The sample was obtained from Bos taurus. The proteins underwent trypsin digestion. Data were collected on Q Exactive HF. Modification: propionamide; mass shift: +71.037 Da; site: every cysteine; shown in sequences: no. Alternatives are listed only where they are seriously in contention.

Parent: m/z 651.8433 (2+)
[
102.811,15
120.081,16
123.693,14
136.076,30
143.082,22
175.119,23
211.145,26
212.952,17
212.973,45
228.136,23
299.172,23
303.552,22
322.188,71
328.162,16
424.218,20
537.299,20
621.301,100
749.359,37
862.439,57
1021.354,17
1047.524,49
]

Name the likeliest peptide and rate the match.
AALNALQPSDFR
Probability correct: 0.99

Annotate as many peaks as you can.
  175.119 y1
  322.188 y2
  621.301 y5
  749.359 y6
  862.439 y7
  1047.524 y9
  143.082 b2
  424.218 b5-17
  537.299 b6-17
  228.136 int(LN)
  299.172 int(ALN)
  120.081 imm. F

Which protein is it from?
Vacuolar ATPase assembly integral membrane protein VMA21 (VMA21, A2VDK9), residues 7 to 18.

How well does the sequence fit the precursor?
Calc. m/z 651.8437, error -0.6 ppm.

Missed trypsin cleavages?
No.

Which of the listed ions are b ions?
b2.